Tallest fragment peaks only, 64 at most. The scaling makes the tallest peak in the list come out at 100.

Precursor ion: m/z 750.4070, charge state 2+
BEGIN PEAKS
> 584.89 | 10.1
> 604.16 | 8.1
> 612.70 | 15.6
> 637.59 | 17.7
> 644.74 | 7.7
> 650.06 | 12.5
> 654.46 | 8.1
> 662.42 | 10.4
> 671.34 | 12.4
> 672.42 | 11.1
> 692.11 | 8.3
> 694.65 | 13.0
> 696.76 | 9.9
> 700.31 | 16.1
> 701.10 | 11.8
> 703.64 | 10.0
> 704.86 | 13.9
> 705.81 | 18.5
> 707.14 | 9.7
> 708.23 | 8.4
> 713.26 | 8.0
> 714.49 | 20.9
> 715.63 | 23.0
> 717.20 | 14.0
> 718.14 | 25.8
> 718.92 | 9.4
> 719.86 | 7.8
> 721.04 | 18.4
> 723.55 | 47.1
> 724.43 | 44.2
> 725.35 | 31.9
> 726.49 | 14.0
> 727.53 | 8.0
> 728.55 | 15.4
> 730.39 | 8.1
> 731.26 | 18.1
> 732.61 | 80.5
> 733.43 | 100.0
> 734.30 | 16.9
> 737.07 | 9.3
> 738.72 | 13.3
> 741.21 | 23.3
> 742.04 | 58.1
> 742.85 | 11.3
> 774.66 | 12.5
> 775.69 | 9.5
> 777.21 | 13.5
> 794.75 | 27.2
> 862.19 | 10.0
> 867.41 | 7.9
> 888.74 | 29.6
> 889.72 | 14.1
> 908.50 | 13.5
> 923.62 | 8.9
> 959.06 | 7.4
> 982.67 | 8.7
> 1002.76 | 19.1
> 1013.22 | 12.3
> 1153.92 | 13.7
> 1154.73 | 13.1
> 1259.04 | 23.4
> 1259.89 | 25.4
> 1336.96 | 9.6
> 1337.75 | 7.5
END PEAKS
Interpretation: IQEQLNAQEVTVK (confidence 90%)
Modified residues: none
Precursor mass error: +0.2 ppm
Intensity explained: 11%
Peak identities:
BEGIN PEAKS
> 584.89 | 10.1 "n/a"
> 604.16 | 8.1 "n/a"
> 612.70 | 15.6 "b5+"
> 637.59 | 17.7 "n/a"
> 644.74 | 7.7 "n/a"
> 650.06 | 12.5 "n/a"
> 654.46 | 8.1 "n/a"
> 662.42 | 10.4 "n/a"
> 671.34 | 12.4 "n/a"
> 672.42 | 11.1 "n/a"
> 692.11 | 8.3 "n/a"
> 694.65 | 13.0 "n/a"
> 696.76 | 9.9 "n/a"
> 700.31 | 16.1 "n/a"
> 701.10 | 11.8 "n/a"
> 703.64 | 10.0 "y6+"
> 704.86 | 13.9 "n/a"
> 705.81 | 18.5 "n/a"
> 707.14 | 9.7 "n/a"
> 708.23 | 8.4 "n/a"
> 713.26 | 8.0 "n/a"
> 714.49 | 20.9 "n/a"
> 715.63 | 23.0 "n/a"
> 717.20 | 14.0 "n/a"
> 718.14 | 25.8 "n/a"
> 718.92 | 9.4 "n/a"
> 719.86 | 7.8 "n/a"
> 721.04 | 18.4 "n/a"
> 723.55 | 47.1 "n/a"
> 724.43 | 44.2 "n/a"
> 725.35 | 31.9 "n/a"
> 726.49 | 14.0 "n/a"
> 727.53 | 8.0 "n/a"
> 728.55 | 15.4 "n/a"
> 730.39 | 8.1 "n/a"
> 731.26 | 18.1 "n/a"
> 732.61 | 80.5 "n/a"
> 733.43 | 100.0 "n/a"
> 734.30 | 16.9 "n/a"
> 737.07 | 9.3 "n/a"
> 738.72 | 13.3 "n/a"
> 741.21 | 23.3 "n/a"
> 742.04 | 58.1 "n/a"
> 742.85 | 11.3 "n/a"
> 774.66 | 12.5 "y7+"
> 775.69 | 9.5 "n/a"
> 777.21 | 13.5 "n/a"
> 794.75 | 27.2 "n/a"
> 862.19 | 10.0 "n/a"
> 867.41 | 7.9 "n/a"
> 888.74 | 29.6 "y8+"
> 889.72 | 14.1 "y8+ iso1"
> 908.50 | 13.5 "n/a"
> 923.62 | 8.9 "n/a"
> 959.06 | 7.4 "n/a"
> 982.67 | 8.7 "n/a"
> 1002.76 | 19.1 "n/a"
> 1013.22 | 12.3 "n/a"
> 1153.92 | 13.7 "b10+"
> 1154.73 | 13.1 "n/a"
> 1259.04 | 23.4 "y11+"
> 1259.89 | 25.4 "n/a"
> 1336.96 | 9.6 "b12-NH3+"
> 1337.75 | 7.5 "n/a"
END PEAKS

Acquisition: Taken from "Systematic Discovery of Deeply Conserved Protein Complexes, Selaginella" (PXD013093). Sample source (organism): Selaginella moellendorffii. Conditions of this sample: run type: fraction series; material: green tissue; extract: native protein extract, size exclusion chromatography; fraction: SEC fraction 33. The peptides come from proteins digested with trypsin. The instrument was Orbitrap Fusion Lumos. Low-resolution MS/MS; allow 0.5 m/z on fragment masses.